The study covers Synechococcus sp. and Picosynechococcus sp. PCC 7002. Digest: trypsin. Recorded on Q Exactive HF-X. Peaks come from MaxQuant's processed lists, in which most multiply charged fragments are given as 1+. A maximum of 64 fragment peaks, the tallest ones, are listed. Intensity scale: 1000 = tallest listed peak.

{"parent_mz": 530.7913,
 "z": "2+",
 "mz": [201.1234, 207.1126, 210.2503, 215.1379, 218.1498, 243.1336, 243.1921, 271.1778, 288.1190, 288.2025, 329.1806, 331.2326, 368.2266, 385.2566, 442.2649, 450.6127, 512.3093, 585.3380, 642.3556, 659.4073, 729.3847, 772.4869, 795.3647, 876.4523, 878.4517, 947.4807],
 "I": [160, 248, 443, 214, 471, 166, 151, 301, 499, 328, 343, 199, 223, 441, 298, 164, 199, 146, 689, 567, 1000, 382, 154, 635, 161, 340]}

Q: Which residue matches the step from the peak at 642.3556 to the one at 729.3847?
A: A gap of 87.0291 fits serine (S), residue mass 87.0320.

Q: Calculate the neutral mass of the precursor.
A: (m/z − 1.00728) × 2 = 1059.568 Da.

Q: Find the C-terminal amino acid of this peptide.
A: R = arginine.

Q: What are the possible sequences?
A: LAFSGAEPIR
Chance of being right: 99%

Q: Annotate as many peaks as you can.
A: y2 (288.2025), y3 (385.2566), y5 (585.3380), y6 (642.3556), y7 (729.3847), y8 (876.4523), y9 (947.4807), y2-17 (271.1778), y3-17 (368.2266)

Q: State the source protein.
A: Polyketide synthase (SYNPCC7002_A1173, A0ACD6B8F3, Picosynechococcus sp.), residues 287 to 296.

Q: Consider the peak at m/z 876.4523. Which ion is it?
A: At m/z 876.4523: y8, corresponding to the last 8 residues (FSGAEPIR), charge 1+.